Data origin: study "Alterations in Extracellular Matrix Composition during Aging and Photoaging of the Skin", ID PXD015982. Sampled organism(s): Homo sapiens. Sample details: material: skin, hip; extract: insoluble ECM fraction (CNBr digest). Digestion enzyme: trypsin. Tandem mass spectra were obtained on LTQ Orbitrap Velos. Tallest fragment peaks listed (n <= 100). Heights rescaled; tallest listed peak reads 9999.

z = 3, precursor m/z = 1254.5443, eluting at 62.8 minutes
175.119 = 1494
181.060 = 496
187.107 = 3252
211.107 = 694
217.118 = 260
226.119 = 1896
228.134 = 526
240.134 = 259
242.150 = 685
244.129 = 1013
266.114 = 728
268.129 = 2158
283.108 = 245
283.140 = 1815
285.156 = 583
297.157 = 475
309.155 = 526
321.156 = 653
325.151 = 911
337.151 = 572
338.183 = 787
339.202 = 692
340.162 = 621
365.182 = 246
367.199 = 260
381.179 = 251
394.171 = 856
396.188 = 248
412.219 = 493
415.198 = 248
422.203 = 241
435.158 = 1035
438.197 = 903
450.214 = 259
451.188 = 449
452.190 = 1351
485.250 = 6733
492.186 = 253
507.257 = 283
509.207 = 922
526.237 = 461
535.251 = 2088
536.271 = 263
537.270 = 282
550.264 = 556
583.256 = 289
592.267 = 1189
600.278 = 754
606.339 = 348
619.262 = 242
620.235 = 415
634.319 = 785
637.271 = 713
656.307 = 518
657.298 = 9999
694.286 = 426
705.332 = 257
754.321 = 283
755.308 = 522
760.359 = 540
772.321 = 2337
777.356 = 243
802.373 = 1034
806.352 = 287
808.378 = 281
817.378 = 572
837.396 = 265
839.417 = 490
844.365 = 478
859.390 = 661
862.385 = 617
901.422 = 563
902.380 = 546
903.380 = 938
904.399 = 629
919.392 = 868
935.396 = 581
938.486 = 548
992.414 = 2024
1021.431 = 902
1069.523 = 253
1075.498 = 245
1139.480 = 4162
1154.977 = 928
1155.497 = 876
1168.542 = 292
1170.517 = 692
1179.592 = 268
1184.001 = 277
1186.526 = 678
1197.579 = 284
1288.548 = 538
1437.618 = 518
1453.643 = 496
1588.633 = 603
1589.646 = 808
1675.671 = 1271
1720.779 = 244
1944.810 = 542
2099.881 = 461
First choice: GPQGH[+15.9949]QGP[+15.9949]AGPP[+15.9949]GP[+15.9949]PGP[+15.9949]PGPP[+15.9949]GVSGGGYDFGYDGDFYR
Probability correct: 0.30
Competing matches: none of these (0.70)
Measured neutral mass: 3760.611 Da
Fragment assignments: 175.119 is y1 | 187.107 is internal VS | 211.107 is internal PP[+15.9949] | 226.119 is internal PQ | 244.129 is internal GVS | 266.114 is b3-NH3 | 268.129 is internal GPP[+15.9949] | 283.140 is b3 | 321.156 is y2-NH3 | 325.151 is internal GPP[+15.9949]G | 338.183 is y2 | 340.162 is b4 | 365.182 is internal PGP[+15.9949]P | 367.199 is internal PP[+15.9949]GV | 381.179 is internal PP[+15.9949]GP[+15.9949] | 422.203 is internal PGP[+15.9949]PG | 438.197 is internal P[+15.9949]GP[+15.9949]PG | 452.190 is internal H[+15.9949]QGP[+15.9949] | 485.250 is y3 | 535.251 is internal PP[+15.9949]GP[+15.9949]PG | 583.256 is y4-NH3 | 600.278 is y4 | 657.298 is y5 | 754.321 is y6-H2O | 755.308 is y6-NH3 | 772.321 is y6 | 844.365 is b9-H2O | 862.385 is b9 | 902.380 is b10-NH3 | 919.392 is b10 | 935.396 is y7 | 992.414 is y8 | 1021.431 is y19++ | 1139.480 is y9 | 1154.977 is y22++ | 1186.526 is b13 | 1288.548 is y25++ | 1453.643 is b16 | 1588.633 is y14 | 1589.646 is y14 M+1 | 1675.671 is y15 | 1720.779 is b19 | 1944.810 is y18